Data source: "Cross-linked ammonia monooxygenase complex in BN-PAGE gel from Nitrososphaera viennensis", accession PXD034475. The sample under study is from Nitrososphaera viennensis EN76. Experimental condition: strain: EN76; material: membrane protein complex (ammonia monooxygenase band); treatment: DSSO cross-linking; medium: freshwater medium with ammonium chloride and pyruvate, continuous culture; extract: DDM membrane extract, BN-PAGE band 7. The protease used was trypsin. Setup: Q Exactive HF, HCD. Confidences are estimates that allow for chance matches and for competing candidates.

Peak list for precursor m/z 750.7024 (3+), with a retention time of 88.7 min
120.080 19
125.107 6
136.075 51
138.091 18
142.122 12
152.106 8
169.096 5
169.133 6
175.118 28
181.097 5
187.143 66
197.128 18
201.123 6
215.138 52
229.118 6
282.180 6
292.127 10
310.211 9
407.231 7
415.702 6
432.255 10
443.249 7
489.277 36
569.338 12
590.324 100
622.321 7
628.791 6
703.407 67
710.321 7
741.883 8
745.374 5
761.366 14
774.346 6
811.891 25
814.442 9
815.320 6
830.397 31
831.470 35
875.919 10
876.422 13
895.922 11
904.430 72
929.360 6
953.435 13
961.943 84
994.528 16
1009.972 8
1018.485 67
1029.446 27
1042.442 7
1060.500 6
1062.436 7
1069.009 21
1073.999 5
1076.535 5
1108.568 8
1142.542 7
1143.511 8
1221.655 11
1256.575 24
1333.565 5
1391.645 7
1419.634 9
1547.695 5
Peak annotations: y6 = 590.32; y17(2+) = 961.94; y16(2+) = 904.43; y7 = 703.41; y18(2+) = 1018.49; a2 = 187.14; b2 = 215.14; immonium Y = 136.08; y5 = 489.28; y8 = 831.47; y1 = 175.12; b9 = 1029.45; y14(2+) = 811.89; b11 = 1256.58; y19(2+) = 1069.01; b2-H2O = 197.13; y9 = 994.53; y13(2+) = 761.37; y17-NH3(2+) = 953.44; y15(2+)+i = 876.42; y11 = 1221.66; y16-NH3(2+) = 895.92; y15(2+) = 875.92; int YQ = 292.13; y4 = 432.26; y8-NH3 = 814.44; b12 = 1419.63; b3-H2O = 310.21; y10 = 1108.57; y18-NH3(2+) = 1009.97; b4 = 443.25; y8-H2O(2+) = 407.23; a12 = 1391.65; y19-NH3(2+) = 1060.50; int ID = 229.12; int SL = 201.12; b13 = 1547.70
Suggested sequence: LTIDGQTYDINYQITGGSLR + a sodium ion in place of a proton (+21.982 Da) (site open) (90%)
Taxon: Nitrososphaera viennensis; Measured neutral mass: 2249.085 Da